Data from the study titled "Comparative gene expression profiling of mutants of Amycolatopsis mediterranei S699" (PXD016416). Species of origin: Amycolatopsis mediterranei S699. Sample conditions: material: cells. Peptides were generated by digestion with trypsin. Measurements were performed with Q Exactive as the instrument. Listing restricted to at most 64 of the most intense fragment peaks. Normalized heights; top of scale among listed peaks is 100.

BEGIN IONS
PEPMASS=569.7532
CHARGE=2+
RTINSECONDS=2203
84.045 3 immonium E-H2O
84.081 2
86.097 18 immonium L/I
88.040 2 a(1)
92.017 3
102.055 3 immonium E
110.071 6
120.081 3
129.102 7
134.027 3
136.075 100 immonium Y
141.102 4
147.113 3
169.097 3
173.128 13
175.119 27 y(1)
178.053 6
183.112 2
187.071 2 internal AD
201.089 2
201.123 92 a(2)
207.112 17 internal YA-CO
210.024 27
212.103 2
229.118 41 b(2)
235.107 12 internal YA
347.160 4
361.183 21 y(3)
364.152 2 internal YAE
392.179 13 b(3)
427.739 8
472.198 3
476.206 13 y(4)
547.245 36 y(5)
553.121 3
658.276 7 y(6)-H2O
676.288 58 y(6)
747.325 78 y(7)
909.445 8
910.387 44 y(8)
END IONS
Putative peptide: DLYAEADADR [high, 99%]
Elemental formula: C47H71N13O20
Calculated monoisotopic mass: 1137.4938 Da
Precursor error: -1.7 ppm
Explained intensity: 84%
Cleavages seen: 7 of 9
Organism: Amycolatopsis mediterranei
Precursor neutral mass: 1137.492 Da
Order taken from the database: D1-L2, A8-D9